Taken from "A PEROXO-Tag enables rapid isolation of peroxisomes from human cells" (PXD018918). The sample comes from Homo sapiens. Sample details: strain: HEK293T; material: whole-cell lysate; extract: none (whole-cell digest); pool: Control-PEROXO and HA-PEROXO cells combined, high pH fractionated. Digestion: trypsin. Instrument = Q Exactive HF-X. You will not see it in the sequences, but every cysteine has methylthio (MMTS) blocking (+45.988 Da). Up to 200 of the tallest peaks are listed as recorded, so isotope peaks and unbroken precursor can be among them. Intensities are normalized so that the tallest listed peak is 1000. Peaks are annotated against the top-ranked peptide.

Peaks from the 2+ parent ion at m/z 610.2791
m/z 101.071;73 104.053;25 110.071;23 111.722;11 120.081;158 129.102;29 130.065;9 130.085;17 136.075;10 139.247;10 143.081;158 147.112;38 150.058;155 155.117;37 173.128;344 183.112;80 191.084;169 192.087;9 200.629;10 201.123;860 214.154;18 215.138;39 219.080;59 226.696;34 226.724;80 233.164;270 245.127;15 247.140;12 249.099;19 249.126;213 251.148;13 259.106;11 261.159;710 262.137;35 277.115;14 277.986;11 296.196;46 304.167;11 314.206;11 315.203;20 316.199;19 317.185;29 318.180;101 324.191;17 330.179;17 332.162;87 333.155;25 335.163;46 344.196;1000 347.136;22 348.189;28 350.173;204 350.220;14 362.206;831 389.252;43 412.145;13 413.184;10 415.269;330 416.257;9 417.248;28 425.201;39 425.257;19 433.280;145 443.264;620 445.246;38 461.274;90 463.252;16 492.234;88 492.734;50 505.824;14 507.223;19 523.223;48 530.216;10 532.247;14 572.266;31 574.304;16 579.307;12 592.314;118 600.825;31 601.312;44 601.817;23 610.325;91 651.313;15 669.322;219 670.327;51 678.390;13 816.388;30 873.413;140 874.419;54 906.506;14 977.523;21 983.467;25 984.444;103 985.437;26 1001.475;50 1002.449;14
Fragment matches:
immonium Q	101.071
immonium M	104.053
immonium F	120.081
y(1)-H2O+	129.102
y(1)-NH3+	130.085
immonium Y	136.075
y(1)+	147.112
a(2)+	191.084
a(2)+ 13C	192.087
b(2)+	219.080
y(2)+	262.137
y(5)++	335.163
b(3)+	347.136
y(3)+	425.201
y(8)-H2O++	492.234
y(8)-H2O++ 13C	492.734
y(4)+	572.266
y(5)-H2O+	651.313
y(5)+	669.322
y(5)+ 13C	670.327
y(6)+	816.388
y(7)+	873.413
y(7)+ 13C	874.419
y(8)-H2O+	983.467
y(8)-NH3+	984.444
y(8)+	1001.475
Match: SMQGFPFYDK 0.95
Formula: C57H78N12O16S; Share of listed intensity explained: 17%; From protein: U1 small nuclear ribonucleoprotein A (SNRPA, P09012); Residues: 71-80; Neutral mass: 1218.544 Da; Stretches of unproven order: S1-M2